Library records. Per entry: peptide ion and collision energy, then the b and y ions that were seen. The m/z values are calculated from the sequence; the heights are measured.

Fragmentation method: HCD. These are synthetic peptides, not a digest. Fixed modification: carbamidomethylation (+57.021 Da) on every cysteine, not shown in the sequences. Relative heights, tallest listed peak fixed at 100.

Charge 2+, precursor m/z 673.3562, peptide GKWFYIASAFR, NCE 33
(175.119, 12)[y1] (186.124, 58)[b2] (322.187, 4)[y2] (372.203, 40)[b3]
(393.224, 5)[y3] (480.257, 16)[y4] (519.271, 15)[b4] (551.294, 45)[y5]
(644.846, 3)[y10++] (664.378, 57)[y6] (682.335, 6)[b5] (795.419, 3)[b6]
(827.441, 92)[y7] (866.456, 1)[b7] (974.509, 100)[y8] (1160.589, 67)[y9]

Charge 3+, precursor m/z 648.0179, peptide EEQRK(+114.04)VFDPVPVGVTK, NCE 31
(147.113, 3)[y1] (248.160, 5)[y2] (259.092, 2)[b2] (300.689, 10)[y6++]
(347.229, 2)[y3] (398.750, 7)[y8++] (404.250, 10)[y4] (442.733, 5)[b6++]
(456.263, 1)[y9++] (503.319, 3)[y5] (516.267, 2)[b7++] (543.252, 3)[b4]
(573.781, 6)[b8++] (600.372, 100)[y6] (622.307, 3)[b9++] (671.841, 6)[b10++]
(699.440, 5)[y7] (778.451, 1)[y13++] (785.390, 4)[b5] (796.493, 46)[y8]
(842.481, 4)[y14++] (884.458, 9)[b6] (911.520, 11)[y9] (1031.527, 5)[b7]
(1058.588, 11)[y10] (1146.554, 16)[b8] (1342.675, 1)[b10]

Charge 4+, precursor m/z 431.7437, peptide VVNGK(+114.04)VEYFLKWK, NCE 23
(147.113, 7)[y1] (199.144, 20)[b2] (287.689, 3)[y4++] (306.677, 5)[b5++]
(313.187, 4)[b3] (333.192, 4)[y2] (370.208, 3)[b4] (442.755, 11)[y6++]
(452.255, 4)[y9+++] (471.263, 22)[y10+++] (507.276, 15)[y7++] (509.277, 100)[y11+++]
(542.300, 49)[y12+++] (556.811, 47)[y8++] (574.371, 6)[y4] (677.880, 5)[y9++]
(706.390, 33)[y10++] (721.440, 4)[y5] (763.412, 8)[y11++] (884.503, 7)[y6]
(1112.614, 3)[y8]

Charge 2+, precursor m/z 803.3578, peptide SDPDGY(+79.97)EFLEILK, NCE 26
(147.113, 2)[y1] (203.066, 2)[b2] (260.197, 3)[y2] (373.281, 2)[y3]
(502.324, 2)[y4] (615.408, 1)[y5] (702.328, 100)[y11++] (715.197, 1)[b6]
(759.842, 2)[y12++] (762.476, 2)[y6] (891.519, 2)[y7] (1134.548, 1)[y8]
(1191.570, 5)[y9] (1306.597, 2)[y10] (1403.649, 2)[y11]